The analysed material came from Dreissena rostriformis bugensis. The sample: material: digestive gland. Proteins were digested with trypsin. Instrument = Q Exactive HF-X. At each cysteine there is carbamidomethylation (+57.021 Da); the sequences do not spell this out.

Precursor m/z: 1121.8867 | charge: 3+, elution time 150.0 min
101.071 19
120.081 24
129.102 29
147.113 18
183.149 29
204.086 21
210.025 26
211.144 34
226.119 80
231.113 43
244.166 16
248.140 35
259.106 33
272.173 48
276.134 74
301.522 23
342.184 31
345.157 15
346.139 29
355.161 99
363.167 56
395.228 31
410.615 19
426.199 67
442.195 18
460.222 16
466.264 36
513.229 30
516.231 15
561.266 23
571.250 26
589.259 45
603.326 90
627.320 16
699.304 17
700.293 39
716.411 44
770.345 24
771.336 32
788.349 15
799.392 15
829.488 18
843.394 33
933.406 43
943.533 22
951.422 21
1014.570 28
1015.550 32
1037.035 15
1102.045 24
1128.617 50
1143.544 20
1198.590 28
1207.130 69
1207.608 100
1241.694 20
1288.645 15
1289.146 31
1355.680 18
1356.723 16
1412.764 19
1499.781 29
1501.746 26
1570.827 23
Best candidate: QFSPQEAYPIMLGDTDASGNLNANIIHAFTK, probability 0.99
Matched intensity: 75% | Precursor neutral mass: 3362.638 Da | Order not fixed by the main ion series: Q1-F2, Q5-A7, P9-I10, M11-D16, G19-N20, F29-T30
Annotated peaks: 101.071 [a1]; 120.081 [imm F]; 129.102 [y1-H2O]; 147.113 [y1]; 183.149 [internal PI-CO]; 211.144 [internal PI]; 226.119 [internal PQ]; 248.140 [a2]; 259.106 [b2-NH3]; 276.134 [b2]; 342.184 [internal PIM]; 345.157 [b3-H2O]; 346.139 [b3-NH3]; 355.161 [internal PQE]; 363.167 [b3]; 395.228 [y3]; 426.199 [internal PQEA]; 442.195 [internal SPQE]; 460.222 [b4]; 466.264 [y4]; 571.250 [b5-NH3]; 589.259 [internal PQEAY]; 603.326 [y5]; 627.320 [internal PIMLGD]; 699.304 [b6-H2O]; 700.293 [b6-NH3]; 716.411 [y6]; 770.345 [b7-H2O]; 771.336 [b7-NH3]; 788.349 [b7]; 829.488 [y7]; 933.406 [b8-H2O]; 943.533 [y8]; 951.422 [b8]; 1014.570 [y9]; 1102.045 [y21 2+]; 1128.617 [y10]; 1143.544 [b10-H2O]; 1198.590 [y23-NH3 2+]; 1207.130 [y23 2+]; 1241.694 [y11]; 1288.645 [y24 2+]; 1289.146 [y24 2+ 13C]; 1412.764 [y13]; 1499.781 [y14]; 1570.827 [y15]